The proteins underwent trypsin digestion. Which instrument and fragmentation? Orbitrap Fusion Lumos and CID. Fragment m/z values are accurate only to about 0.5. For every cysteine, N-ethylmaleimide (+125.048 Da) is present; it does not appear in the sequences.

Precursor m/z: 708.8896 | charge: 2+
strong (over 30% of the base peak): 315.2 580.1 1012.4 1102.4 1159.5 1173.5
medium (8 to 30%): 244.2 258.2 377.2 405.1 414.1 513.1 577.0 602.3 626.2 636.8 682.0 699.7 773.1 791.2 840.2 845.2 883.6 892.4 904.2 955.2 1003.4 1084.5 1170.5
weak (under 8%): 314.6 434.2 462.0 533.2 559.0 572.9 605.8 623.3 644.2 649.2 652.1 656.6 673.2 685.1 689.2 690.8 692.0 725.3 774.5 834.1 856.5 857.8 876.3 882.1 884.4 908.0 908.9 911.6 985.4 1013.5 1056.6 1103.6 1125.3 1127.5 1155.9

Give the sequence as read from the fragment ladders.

At charge 2+, a precursor m/z of 708.8896 gives a neutral mass of 1415.765 Da.

Take water plus a proton (19.018) as the start and read the y series from the C-terminus:
y2 244.2: +225.2 = a gap that fits K/Q + P (order open)
y3 315.2: +71.0 = A
y4 414.1: +98.9 = V
y5 513.1: +99.0 = V
y6 626.2: +113.1 = L/I
y7 725.3: +99.1 = V
y8 840.2: +114.9 = D
y9 955.2: +115.0 = D
y10 1012.4: +57.2 = G
y11 1159.5: +147.1 = F
From the end of the y ladder to the whole peptide (MH+): 257.3 = a gap that fits A + W, or E + K/Q, or R + T (order open)

From a start of one proton (1.007), the b ions read from the N-terminal end:
b ion 258.2: +257.2 = a gap that fits A + W, or E + K/Q, or R + T (order open)
b ion 405.1: +146.9 = F
b ion 462.0: +56.9 = G
b ion 577.0: +115.0 = D
b ion 791.2: +214.2 = a gap that fits D + V, or L/I + T (order open)
b ion 904.2: +113.0 = L/I
b ion 1003.4: +99.2 = V
b ion 1102.4: +99.0 = V
b ion 1173.5: +71.1 = A
Delta mass, final b ion to full peptide (MH+ minus water): 225.3 = a gap that fits K/Q + P (order open)

So far the sequence reads [257.2]FGDDVLVVA[225.2], with masses in place of the unread parts. L is written for L/I.

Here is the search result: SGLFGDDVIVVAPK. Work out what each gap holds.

257.2 Da is SGL, whose residues add up to 257.138.
225.2 Da is PK, whose residues add up to 225.148.
Total: 1415.766 Da calculated, 1415.765 Da from the precursor.

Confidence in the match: 99%
Explained peaks: 244.2 (y2); 315.2 (y3); 414.1 (y4); 513.1 (y5); 626.2 (y6); 725.3 (y7); 840.2 (y8); 955.2 (y9); 1012.4 (y10); 1159.5 (y11); 580.1 (y11++); 636.8 (y12++); 258.2 (b3); 405.1 (b4); 462.0 (b5); 577.0 (b6); 791.2 (b8); 904.2 (b9); 1003.4 (b10); 1102.4 (b11); 1173.5 (b12); 559.0 (b6-H2O); 773.1 (b8-H2O); 985.4 (b10-H2O); 1084.5 (b11-H2O); 377.2 (a4); 434.2 (a5); 876.3 (a9); 699.7 (prec-H2O++); 1013.5 (y10 iso1)